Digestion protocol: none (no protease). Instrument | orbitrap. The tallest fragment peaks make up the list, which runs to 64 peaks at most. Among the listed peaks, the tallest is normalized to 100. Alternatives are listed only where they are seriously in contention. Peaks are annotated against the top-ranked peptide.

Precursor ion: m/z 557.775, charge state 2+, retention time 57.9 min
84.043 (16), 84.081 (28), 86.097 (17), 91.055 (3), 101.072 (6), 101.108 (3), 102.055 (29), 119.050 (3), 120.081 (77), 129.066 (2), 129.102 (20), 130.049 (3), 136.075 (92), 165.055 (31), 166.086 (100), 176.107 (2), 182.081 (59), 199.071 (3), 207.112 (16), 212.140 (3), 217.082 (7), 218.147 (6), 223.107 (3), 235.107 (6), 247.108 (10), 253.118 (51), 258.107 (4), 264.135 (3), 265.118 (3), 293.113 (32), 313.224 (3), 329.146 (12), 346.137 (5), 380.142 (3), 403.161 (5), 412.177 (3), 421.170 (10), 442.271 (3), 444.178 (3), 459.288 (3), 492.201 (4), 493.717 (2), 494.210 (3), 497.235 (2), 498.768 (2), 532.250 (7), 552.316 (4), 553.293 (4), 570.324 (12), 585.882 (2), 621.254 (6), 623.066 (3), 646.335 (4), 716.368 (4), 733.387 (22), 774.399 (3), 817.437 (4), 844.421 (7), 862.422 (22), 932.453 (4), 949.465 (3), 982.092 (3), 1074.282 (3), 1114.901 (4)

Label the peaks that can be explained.
166.09  y1
253.12  y2
313.22  b3
442.27  b4
570.32  b5
733.39  b6
862.42  b7
949.47  b8
235.11  y2-H2O
552.32  b5-H2O
553.29  b5-NH3
716.37  b6-NH3
844.42  b7-H2O
101.11  a1
199.07  internal-ES-H2O
217.08  internal-ES
258.11  internal-EQ
265.12  internal-YE-CO
293.11  internal-YE
329.15  internal-AEQ
380.14  internal-YES
403.16  internal-EQY-H2O
421.17  internal-EQY
84.04  imm E-H2O
84.08  imm K-NH3
86.10  imm L/I
101.07  imm Q
102.06  imm E
120.08  imm F
136.08  imm Y

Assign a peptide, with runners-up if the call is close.
KLAEQYESF (0.99)

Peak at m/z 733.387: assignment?
That peak, m/z 733.387, is b6: the first 6 residues (KLAEQY), charge 1+.

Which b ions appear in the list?
b3, b4, b5, b6, b7 and b8.

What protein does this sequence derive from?
Akirin-1 (AKIRIN1, Q9H9L7), residues 163 to 171.

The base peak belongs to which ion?
m/z 166.086 represents y1, namely the last residue (F), charge 1+.